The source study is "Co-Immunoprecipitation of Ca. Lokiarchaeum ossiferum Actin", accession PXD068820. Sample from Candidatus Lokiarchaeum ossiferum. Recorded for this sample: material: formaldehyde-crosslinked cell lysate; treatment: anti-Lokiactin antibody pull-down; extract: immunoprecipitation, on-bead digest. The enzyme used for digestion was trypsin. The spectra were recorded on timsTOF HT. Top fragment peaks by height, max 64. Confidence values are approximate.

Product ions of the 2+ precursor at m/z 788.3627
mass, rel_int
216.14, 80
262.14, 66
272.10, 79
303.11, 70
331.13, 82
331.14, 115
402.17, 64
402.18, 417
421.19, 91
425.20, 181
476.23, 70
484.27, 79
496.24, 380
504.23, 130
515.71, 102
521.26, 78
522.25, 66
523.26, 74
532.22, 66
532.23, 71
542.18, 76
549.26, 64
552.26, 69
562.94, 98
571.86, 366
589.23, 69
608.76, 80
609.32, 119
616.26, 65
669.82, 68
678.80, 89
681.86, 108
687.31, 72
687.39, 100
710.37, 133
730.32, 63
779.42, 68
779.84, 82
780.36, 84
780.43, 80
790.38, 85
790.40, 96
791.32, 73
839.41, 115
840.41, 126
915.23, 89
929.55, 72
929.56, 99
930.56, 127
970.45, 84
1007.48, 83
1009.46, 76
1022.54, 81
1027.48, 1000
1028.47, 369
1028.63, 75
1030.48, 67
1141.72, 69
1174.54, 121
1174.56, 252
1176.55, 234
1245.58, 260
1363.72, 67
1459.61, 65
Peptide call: VCQAFGMETIAYDK 99%
Modifications: none | Precursor error: -0.0 ppm | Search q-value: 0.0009 | Observed mass: 1574.711 Da
Peak assignments: 1027.48 y9, 402.18 b4, 496.24 y4, 1245.58 y11, 425.20 y3, 710.37 y6, 1174.54 y10, 609.32 y5, 331.14 b3, 839.41 y7, 678.80 y12-NH3(2+), 970.45 y8, 779.84 parent-NH3(2+), 1009.46 y9-H2O, 303.11 internal CQA, 262.14 y2, 532.22 b5-NH3, 1459.61 y13-NH3, 549.26 b5, 730.32 y13-NH3(2+)